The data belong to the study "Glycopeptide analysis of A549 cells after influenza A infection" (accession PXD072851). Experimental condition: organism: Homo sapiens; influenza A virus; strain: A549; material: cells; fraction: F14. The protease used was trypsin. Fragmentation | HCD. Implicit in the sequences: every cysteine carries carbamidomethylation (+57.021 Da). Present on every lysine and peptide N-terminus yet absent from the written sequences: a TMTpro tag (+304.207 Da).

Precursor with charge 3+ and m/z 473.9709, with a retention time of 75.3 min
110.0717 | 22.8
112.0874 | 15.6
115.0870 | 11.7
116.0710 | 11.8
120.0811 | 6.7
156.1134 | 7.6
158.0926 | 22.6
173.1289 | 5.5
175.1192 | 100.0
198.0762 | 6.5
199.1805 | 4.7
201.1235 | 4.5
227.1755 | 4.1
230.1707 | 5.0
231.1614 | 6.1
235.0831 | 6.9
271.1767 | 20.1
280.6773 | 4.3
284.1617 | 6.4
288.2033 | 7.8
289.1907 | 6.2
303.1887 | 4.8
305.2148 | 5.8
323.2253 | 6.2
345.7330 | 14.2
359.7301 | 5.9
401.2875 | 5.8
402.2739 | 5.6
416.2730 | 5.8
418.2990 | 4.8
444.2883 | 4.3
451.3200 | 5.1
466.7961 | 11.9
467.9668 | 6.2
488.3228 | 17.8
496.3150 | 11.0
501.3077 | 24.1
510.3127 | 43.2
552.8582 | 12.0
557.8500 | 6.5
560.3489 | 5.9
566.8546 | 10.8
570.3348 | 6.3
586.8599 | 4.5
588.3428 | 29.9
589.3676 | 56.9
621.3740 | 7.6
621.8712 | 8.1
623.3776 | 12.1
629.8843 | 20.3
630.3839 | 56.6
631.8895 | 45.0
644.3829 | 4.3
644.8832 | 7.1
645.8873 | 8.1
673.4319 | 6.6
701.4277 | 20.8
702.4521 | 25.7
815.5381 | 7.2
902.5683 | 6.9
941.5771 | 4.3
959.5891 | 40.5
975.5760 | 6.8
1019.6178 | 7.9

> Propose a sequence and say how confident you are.
- RGSLITSLLR: high, 99%

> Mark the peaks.
175.1192 [y1], 589.3676 [y5], 510.3127 [b7^2], 959.5891 [y9], 588.3428 [b3-17], 702.4521 [y6], 501.3077 [b2-17], 158.0926 [y1-17], 701.4277 [b4-17], 271.1767 [y2-17], 488.3228 [y4], 112.0874 [imm R-17], 466.7961 [b6^2], 566.8546 [b8^2], 1019.6178 [b7], 288.2033 [y2], 815.5381 [y7], 902.5683 [y8], 557.8500 [b8-18^2], 467.9668 [precursor-18^3], 231.1614 [b1^2], 359.7301 [b4^2], 305.2148 [intact tag], 401.2875 [y3], 416.2730 [b5^2], 173.1289 [SL-28 internal], 303.1887 [b3^2], 199.1805 [LI-28 internal], 201.1235 [SL internal], 941.5771 [y9-18], 227.1755 [LI internal]

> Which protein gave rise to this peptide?
Quinone oxidoreductase PIG3 (TP53I3, Q53FA7, Homo sapiens), residues 258 to 267.

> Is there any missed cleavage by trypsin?
Missed cleavage count: 1; located after R1.

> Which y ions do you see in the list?
y1, y2, y3, y4, y5, y6, y7, y8 and y9.